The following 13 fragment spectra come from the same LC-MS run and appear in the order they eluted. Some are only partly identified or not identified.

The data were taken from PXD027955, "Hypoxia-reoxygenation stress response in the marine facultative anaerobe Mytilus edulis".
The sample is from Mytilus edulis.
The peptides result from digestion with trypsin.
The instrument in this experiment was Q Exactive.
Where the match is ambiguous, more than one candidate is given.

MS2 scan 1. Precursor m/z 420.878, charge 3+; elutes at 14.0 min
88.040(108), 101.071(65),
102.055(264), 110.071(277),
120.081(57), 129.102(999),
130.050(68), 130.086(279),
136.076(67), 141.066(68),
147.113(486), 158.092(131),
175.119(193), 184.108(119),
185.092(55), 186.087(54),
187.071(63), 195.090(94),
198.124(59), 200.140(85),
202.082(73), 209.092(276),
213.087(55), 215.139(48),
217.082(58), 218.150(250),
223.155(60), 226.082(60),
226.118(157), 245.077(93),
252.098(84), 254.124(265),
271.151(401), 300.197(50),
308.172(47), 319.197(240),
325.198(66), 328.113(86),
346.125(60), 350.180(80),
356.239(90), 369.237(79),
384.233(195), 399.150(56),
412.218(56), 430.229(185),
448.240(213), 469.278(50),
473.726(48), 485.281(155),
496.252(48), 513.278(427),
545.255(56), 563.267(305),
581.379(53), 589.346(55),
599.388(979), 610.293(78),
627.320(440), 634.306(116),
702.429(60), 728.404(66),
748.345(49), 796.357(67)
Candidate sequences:
  NRLENADETAK (prob. 99%)
Calculated monoisotopic mass: 1259.6106 Da | Neutral mass: 1259.612 Da | Order taken from the database: N1-R2
Fragment ions: imm. D (88.040), imm. E (102.055), y1-H2O (129.102), y1-NH3 (130.086), y1 (147.113), int(NA-CO) (158.092), b3-NH3²⁺ (184.108), int(NA) (186.087), int(AD) (187.071), y2-H2O (200.140), int(DE-CO) (217.082), y2 (218.150), int(DE) (245.077), b2-NH3 (254.124), b2 (271.151), y3 (319.197), int(DET-H2O) (328.113), int(DET) (346.125), a3 (356.239), b3 (384.233), y4-H2O (430.229), y4 (448.240), a4 (485.281), b4-NH3 (496.252), b4 (513.278), y5-H2O (545.255), y5 (563.267), b5-NH3 (610.293), b5 (627.320), y6 (634.306), y7 (748.345), b7-NH3 (796.357)

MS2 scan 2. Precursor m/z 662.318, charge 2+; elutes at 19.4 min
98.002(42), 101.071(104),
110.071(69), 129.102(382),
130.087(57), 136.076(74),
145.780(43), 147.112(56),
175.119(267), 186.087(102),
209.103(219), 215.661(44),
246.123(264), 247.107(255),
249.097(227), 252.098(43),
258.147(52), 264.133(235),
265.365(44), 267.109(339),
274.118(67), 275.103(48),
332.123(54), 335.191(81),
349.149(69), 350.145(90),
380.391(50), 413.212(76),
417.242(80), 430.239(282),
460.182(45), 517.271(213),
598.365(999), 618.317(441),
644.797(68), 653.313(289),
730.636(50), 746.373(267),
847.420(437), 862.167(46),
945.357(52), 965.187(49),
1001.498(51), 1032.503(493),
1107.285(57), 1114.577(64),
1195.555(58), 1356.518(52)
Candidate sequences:
  QYGQTQTSPASR (prob. 99%)
Calculated monoisotopic mass: 1322.6215 Da | Neutral mass: 1322.621 Da | Order taken from the database: P9-S11
Fragment ions: a1 (101.071), imm. Y (136.076), y1 (175.119), int(GQ) (186.087), a2 (264.133), b2-H2O (274.118), b2-NH3 (275.103), b3-NH3 (332.123), b3 (349.149), y4-NH3 (413.212), y4 (430.239), b4-NH3 (460.182), y5 (517.271), y6 (618.317), parent-H2O²⁺ (653.313), y7 (746.373), y8 (847.420), y10 (1032.503), y11 (1195.555)

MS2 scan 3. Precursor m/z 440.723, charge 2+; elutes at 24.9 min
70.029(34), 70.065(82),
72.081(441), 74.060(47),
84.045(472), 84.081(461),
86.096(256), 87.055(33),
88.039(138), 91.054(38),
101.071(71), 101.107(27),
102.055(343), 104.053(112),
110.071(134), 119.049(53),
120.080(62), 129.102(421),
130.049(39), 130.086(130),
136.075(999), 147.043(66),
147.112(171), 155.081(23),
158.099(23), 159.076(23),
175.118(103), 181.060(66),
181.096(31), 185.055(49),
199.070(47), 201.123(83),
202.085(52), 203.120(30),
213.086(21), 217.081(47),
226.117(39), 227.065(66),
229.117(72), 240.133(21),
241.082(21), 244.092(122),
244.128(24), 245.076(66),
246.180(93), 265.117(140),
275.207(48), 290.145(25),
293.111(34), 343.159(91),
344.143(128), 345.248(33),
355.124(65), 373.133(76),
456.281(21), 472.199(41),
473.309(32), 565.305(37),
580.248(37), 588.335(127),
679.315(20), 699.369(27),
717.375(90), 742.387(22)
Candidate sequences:
  EYQDVVK (prob. 70%)
  YEQDVVK (prob. 20%)
  another sequence or form (prob. 10%)
These differ by one swap of neighbours.
Neutral mass: 879.431 Da
Fragment ions for the leading candidate: imm. V (72.081), imm. E-H2O (84.045), imm. K-NH3 (84.081), imm. D (88.039), imm. Q (101.071), imm. K (101.107), a1 (102.055), y1-H2O (129.102), y1-NH3 (130.086), imm. Y (136.075), y1 (147.112), y2 (246.180), a2 (265.117), b2 (293.111), int(QDV) (343.159), y3 (345.248), y5 (588.335)

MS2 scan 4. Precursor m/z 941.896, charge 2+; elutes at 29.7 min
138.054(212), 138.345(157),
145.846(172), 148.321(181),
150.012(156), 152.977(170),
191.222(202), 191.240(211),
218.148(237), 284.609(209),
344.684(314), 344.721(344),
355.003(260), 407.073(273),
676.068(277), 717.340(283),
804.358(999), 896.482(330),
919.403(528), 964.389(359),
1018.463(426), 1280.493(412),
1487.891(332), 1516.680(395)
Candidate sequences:
  SKEM(ox)EDEVDSPATDDAK (prob. 90%)
Calculated monoisotopic mass: 1881.7786 Da | Neutral mass: 1881.777 Da | Order taken from the database: S1-E7, P11-D15, A16-K17
Fragment ions: y2 (218.148), y7 (717.340), y8 (804.358), y9 (919.403), b8 (964.389), y10 (1018.463)

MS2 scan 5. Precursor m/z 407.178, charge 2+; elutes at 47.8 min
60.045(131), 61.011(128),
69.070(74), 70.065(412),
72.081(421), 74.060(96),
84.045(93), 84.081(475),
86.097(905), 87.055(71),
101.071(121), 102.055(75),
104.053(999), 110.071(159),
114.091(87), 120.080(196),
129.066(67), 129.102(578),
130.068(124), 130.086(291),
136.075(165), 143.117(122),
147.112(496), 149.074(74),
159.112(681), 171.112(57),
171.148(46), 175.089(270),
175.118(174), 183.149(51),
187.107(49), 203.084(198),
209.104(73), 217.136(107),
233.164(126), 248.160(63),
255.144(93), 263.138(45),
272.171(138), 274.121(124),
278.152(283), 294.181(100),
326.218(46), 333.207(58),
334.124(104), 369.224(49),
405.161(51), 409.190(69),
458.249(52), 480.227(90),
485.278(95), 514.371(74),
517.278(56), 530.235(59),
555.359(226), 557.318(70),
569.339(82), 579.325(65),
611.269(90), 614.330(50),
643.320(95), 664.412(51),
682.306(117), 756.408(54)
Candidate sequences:
  MAMAMMK (prob. 99%)
Calculated monoisotopic mass: 812.3417 Da | Neutral mass: 812.341 Da | Order taken from the database: none
Fragment ions: imm. K-NH3 (84.081), imm. M (104.053), y1-H2O (129.102), y1-NH3 (130.086), y1 (147.112), a2 (175.089), b2 (203.084), int(AMA) (274.121), y2 (278.152), b3 (334.124), b4 (405.161), y3 (409.190), y4 (480.227), y5 (611.269), y6 (682.306)

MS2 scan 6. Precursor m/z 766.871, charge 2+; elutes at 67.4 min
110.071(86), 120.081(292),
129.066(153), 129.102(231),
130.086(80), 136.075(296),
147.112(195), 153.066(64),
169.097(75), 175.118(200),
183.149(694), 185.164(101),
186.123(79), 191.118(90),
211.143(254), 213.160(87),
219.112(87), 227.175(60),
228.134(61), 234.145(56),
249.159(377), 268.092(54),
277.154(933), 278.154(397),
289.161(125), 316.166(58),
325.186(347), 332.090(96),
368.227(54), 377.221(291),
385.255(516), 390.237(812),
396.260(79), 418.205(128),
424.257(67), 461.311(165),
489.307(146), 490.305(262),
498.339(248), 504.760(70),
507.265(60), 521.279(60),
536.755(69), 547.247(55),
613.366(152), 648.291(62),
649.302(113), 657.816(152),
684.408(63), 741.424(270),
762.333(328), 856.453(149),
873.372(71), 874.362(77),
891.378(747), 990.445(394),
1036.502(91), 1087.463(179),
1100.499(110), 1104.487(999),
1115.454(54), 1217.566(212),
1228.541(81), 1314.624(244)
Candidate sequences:
  FAPINVENTEENR (prob. 99%)
Calculated monoisotopic mass: 1531.7267 Da | Neutral mass: 1531.727 Da | Order taken from the database: F1-A2
Fragment ions: imm. F (120.081), y1 (175.118), a2 (191.118), b2 (219.112), y2 (289.161), b3 (316.166), int(PIN) (325.186), y3 (418.205), int(PINV) (424.257), y4 (547.247), y5 (648.291), y11-NH3²⁺ (649.302), y11²⁺ (657.816), y6 (762.333), y7-H2O (873.372), y7 (891.378), y8 (990.445), y9-NH3 (1087.463), y9 (1104.487), y10 (1217.566), y11 (1314.624)

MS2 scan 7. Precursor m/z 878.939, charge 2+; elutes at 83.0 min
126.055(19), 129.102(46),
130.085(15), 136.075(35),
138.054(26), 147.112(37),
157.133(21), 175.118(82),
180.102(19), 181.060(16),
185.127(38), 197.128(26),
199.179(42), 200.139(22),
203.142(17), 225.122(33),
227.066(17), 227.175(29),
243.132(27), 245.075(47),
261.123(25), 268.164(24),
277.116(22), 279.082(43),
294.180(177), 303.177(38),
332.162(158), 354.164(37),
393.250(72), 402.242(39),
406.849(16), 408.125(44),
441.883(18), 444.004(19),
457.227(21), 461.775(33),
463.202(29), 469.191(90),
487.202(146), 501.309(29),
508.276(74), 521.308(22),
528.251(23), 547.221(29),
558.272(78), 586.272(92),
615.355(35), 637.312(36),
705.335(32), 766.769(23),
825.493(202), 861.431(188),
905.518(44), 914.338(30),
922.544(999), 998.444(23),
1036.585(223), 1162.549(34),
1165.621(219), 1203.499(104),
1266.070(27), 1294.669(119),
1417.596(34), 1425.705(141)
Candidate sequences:
  ALM(ox)MEENPPLNVVQR (prob. 99%)
Calculated monoisotopic mass: 1755.8648 Da | Neutral mass: 1755.863 Da | Order taken from the database: A1-L2, P9-L10
Fragment ions: a2 (157.133), y1 (175.118), b2 (185.127), int(LM(ox)) (261.123), b3-CH4SO (268.164), int(M(ox)M) (279.082), y2 (303.177), b3 (332.162), y3 (402.242), int(M(ox)ME) (408.125), y8²⁺ (461.775), b4 (463.202), y4 (501.309), int(PPLNV) (521.308), y5 (615.355), y7 (825.493), y8-NH3 (905.518), y8 (922.544), y9 (1036.585), y10 (1165.621), y11 (1294.669), y12 (1425.705)

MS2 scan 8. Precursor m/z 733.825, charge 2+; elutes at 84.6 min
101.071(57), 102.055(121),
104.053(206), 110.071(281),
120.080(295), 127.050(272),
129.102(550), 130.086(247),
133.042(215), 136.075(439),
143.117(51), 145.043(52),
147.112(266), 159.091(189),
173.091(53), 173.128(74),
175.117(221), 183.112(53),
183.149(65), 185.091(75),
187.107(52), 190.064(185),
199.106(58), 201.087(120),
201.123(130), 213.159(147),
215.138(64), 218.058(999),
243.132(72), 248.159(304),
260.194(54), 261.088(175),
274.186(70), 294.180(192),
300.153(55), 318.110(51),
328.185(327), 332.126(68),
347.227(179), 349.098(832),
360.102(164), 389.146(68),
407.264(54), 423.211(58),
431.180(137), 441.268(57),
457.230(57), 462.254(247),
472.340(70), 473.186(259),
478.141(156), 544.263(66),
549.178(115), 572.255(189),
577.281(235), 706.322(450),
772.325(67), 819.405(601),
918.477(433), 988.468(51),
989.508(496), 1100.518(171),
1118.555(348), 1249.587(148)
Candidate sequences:
  C(cam)GMEAVIEDDVTK (prob. 90%)
Calculated monoisotopic mass: 1465.6429 Da | Neutral mass: 1465.635 Da | Order taken from the database: C1-G2
Fragment ions: imm. E (102.055), imm. M (104.053), y1-H2O (129.102), y1-NH3 (130.086), a1 (133.042), y1 (147.112), int(EA-CO) (173.091), int(VT-CO) (173.128), int(VT-H2O) (183.112), a2 (190.064), int(EA) (201.087), int(VT) (201.123), int(VI) (213.159), int(IE-CO) (215.138), b2 (218.058), int(IE) (243.132), y2 (248.159), int(ME) (261.088), int(EAV) (300.153), int(GME) (318.110), int(MEA) (332.126), y3 (347.227), b3 (349.098), int(EDD) (360.102), int(GMEA) (389.146), int(VIED) (457.230), y4 (462.254), int(IEDD) (473.186), b4 (478.141), b5 (549.178), y5 (577.281), y6 (706.322), y7 (819.405), y8 (918.477), y9 (989.508), y10 (1118.555), y11 (1249.587)

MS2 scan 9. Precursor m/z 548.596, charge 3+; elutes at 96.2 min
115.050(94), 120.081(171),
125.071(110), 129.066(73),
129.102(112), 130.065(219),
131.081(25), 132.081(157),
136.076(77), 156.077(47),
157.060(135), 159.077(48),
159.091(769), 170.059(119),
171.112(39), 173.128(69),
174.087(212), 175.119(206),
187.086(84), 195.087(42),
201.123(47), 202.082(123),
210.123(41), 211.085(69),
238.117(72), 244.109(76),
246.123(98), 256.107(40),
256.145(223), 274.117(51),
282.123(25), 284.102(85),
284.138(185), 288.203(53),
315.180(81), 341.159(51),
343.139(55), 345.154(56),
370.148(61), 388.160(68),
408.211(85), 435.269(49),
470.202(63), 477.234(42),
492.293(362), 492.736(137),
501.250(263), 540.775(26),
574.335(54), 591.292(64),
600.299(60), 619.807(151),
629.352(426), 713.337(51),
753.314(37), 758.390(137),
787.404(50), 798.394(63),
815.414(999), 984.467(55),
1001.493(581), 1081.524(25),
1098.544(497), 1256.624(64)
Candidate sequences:
  NSWGTPWGEHGFLR (prob. 99%)
Calculated monoisotopic mass: 1642.7641 Da | Neutral mass: 1642.766 Da | Order taken from the database: N1-S2
Fragment ions: imm. F (120.081), int(GT-CO) (131.081), int(GT) (159.077), imm. W (159.091), a2 (174.087), y1 (175.119), int(HG) (195.087), b2 (202.082), int(WG) (244.109), int(SW-CO) (246.123), int(SW-H2O) (256.107), int(PW-CO) (256.145), int(SW) (274.117), int(PW) (284.138), y2 (288.203), y5²⁺ (315.180), int(PWG) (341.159), int(WGT) (345.154), b3-H2O (370.148), b3 (388.160), y7²⁺ (408.211), y3 (435.269), int(PWGE) (470.202), y4 (492.293), y8-NH3²⁺ (492.736), y8²⁺ (501.250), y9-H2O²⁺ (540.775), y10-H2O²⁺ (591.292), y10²⁺ (600.299), y11-H2O²⁺ (619.807), y5 (629.352), y12-NH3²⁺ (713.337), y6 (758.390), y7-NH3 (798.394), y7 (815.414), y8-NH3 (984.467), y8 (1001.493), y9-NH3 (1081.524), y9 (1098.544), y11 (1256.624)

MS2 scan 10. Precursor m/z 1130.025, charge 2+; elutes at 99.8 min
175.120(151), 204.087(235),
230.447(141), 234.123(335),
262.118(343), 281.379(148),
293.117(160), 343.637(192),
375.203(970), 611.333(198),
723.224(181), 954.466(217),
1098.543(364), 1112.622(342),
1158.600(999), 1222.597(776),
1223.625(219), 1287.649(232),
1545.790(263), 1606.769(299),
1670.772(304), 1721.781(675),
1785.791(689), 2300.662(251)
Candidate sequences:
  NFLVDFGDEPNGPVM(ox)AHEVR (prob. 90%)
Calculated monoisotopic mass: 2258.0426 Da | Neutral mass: 2258.035 Da | Order taken from the database: N1-F2, F6-E9, P10-G12, P13-M15, A16-V19
Fragment ions: y1 (175.120), a2 (234.123), b2 (262.118), b3 (375.203), y5 (611.333), y8 (954.466), y11-CH4SO (1158.600), y11 (1222.597), y12-CH4SO (1287.649), y15-CH4SO (1606.769), y15 (1670.772), y16-CH4SO (1721.781), y16 (1785.791)

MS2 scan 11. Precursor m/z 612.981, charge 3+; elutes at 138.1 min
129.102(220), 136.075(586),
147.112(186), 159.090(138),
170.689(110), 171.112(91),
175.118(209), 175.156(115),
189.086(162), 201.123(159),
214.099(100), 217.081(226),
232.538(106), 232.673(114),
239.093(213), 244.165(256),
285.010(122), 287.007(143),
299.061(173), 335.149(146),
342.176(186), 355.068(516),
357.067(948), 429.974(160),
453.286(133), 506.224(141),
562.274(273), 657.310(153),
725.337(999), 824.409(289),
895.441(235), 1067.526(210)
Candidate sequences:
  SEVNNLIATAVYNLC(cam)R (prob. 99%)
Calculated monoisotopic mass: 1835.9200 Da | Neutral mass: 1835.921 Da | Order taken from the database: S1-E2, V3-I7, A8-T9, N13-L14
Fragment ions: imm. Y (136.075), int(AV) (171.112), y1 (175.118), a2 (189.086), b2 (217.081), y2 (335.149), int(NNL) (342.176), y4 (562.274), y5 (725.337), y6 (824.409), y7 (895.441), y9 (1067.526)

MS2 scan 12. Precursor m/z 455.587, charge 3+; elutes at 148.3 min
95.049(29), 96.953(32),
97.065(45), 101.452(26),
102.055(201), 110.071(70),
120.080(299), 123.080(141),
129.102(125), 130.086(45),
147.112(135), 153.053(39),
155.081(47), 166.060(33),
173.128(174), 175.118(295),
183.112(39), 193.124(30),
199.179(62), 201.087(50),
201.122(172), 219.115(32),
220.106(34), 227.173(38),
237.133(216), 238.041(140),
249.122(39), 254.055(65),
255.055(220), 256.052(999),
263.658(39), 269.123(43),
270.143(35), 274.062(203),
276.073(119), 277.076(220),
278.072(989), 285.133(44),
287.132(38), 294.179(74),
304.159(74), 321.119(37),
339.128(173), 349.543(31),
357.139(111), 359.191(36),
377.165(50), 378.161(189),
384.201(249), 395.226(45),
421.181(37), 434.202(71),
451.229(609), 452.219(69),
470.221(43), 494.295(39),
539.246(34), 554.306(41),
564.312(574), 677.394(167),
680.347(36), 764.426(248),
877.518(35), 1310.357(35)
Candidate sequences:
  EASSLLSLLFER (prob. 99%)
Calculated monoisotopic mass: 1363.7347 Da | Neutral mass: 1363.739 Da | Order taken from the database: E1-A2, S3-L5
Fragment ions: a1 (102.055), imm. F (120.080), y1 (175.118), b2 (201.087), y2-NH3 (287.132), y2 (304.159), b4-H2O (357.139), int(ASSL) (359.191), y3-NH3 (434.202), y3 (451.229), b5-H2O (470.221), y4 (564.312), y5 (677.394), y6 (764.426), y7 (877.518)

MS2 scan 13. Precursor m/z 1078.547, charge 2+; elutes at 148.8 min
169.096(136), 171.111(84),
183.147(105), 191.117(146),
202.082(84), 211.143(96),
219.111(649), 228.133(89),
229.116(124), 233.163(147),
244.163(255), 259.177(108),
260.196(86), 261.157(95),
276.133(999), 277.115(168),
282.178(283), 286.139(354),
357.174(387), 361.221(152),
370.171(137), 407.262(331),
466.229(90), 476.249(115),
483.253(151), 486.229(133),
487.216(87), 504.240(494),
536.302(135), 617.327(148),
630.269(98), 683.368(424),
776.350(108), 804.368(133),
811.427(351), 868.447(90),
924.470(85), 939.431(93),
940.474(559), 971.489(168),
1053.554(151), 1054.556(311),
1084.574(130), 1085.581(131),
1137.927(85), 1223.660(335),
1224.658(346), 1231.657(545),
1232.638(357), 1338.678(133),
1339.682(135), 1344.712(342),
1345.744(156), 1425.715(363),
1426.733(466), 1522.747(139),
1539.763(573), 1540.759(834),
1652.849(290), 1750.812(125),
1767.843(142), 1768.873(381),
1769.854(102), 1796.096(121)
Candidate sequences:
  FAGLDINSDGLIEQFEFIK (prob. 99%)
Calculated monoisotopic mass: 2155.0837 Da | Neutral mass: 2155.079 Da | Order taken from the database: F1-A2, G10-L11, I18-K19
Fragment ions: int(GL) (171.111), a2 (191.117), int(NS) (202.082), b2 (219.111), int(IN) (228.133), int(LD) (229.116), int(FI-CO) (233.163), y2 (260.196), int(FI) (261.157), b3 (276.133), int(FE) (277.115), int(GLD) (286.139), int(AGLD) (357.174), y3 (407.262), a5 (476.249), b5-H2O (486.229), b5 (504.240), y4 (536.302), b6 (617.327), y5 (683.368), y6 (811.427), y7 (940.474), y8 (1053.554), y10 (1223.660), y10 isotope (1224.658), y11 (1338.678), y11 isotope (1339.682), y12 (1425.715), y13-NH3 (1522.747), y13 (1539.763), y13 isotope (1540.759), y14 (1652.849), y15-NH3 (1750.812), y15 (1767.843)